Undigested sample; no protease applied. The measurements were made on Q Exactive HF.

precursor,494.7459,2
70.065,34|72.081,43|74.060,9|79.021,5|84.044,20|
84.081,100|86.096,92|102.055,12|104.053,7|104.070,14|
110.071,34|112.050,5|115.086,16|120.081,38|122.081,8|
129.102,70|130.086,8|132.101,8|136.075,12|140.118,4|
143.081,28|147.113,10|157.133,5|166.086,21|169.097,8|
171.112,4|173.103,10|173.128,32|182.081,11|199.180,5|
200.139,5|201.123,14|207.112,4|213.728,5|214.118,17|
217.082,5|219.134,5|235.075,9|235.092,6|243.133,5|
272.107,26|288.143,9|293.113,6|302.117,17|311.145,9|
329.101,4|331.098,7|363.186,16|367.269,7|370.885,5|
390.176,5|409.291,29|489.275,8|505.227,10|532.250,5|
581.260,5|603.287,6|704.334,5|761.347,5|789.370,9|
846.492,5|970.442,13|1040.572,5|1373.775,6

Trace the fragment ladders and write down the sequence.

The precursor has m/z 494.7459 and charge 2+, which gives a neutral mass of 987.477 Da.

For the y series, read from the C-terminus and start from water plus a proton (19.018):
y1 166.086: +147.068 = F
y3 390.176: +224.090 = a gap consistent with H + S
y5 532.250: +142.074 = tentatively A + A
y6 603.287: +71.037 = A
y7 704.334: +101.047 = T
Final y -> MH+: 284.15 = a gap consistent with Q + R

The b series goes from the N-terminus, and its starting value is a proton (1.007):
b2 143.081: +142.074 = tentatively A + A
b3 214.118: +71.037 = A

Between the cleavages of b 214.118 and y 704.334, by the precursor mass: 71.04 = A

These steps get as far as [gap 142.074]AATA[gap 142.074][gap 224.090]F, leaving the gaps open.

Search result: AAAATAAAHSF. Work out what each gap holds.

AA weighs 142.074, for the gap of 142.074.
AA weighs 142.074, for the gap of 142.074.
HS weighs 224.091, for the gap of 224.090.
Its calculated mass is 987.477 Da, and the precursor gives 987.477.

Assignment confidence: near certain
Peak assignments: 74.060 T immonium, 110.071 H immonium, 115.086 a2, 120.081 F immonium, 143.081 b2, 166.086 y1, 214.118 b3, 390.176 y3, 532.250 y5, 603.287 y6, 704.334 y7